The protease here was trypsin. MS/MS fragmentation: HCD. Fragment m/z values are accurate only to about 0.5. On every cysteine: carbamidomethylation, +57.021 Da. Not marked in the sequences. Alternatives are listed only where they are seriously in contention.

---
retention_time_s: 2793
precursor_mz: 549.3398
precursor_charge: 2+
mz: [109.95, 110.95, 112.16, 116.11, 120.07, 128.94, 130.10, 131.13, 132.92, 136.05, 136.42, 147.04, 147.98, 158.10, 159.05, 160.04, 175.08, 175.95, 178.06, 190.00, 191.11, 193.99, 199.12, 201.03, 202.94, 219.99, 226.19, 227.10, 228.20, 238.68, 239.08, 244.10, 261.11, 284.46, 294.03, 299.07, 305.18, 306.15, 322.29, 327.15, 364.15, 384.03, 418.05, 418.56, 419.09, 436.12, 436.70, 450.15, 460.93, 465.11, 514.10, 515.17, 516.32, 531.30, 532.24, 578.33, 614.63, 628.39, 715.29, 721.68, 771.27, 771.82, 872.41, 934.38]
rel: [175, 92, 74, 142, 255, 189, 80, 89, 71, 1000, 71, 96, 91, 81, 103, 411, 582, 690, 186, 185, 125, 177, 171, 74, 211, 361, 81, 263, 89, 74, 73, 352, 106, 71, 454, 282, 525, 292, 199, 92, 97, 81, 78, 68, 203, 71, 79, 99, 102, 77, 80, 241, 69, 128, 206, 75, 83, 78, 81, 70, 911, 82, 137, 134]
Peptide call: LIHTLYLPK
Posterior probability: 60%
Neutral mass: 1096.665 Da
Fragment matches:
immonium H: 109.95
immonium Y: 136.05
y(1): 147.04
a(2): 199.12
y(2)-H2O: 226.19
b(2): 227.10
y(2): 244.10
b(3): 364.15
y(7)(2+): 436.12
b(4): 465.11
b(5): 578.33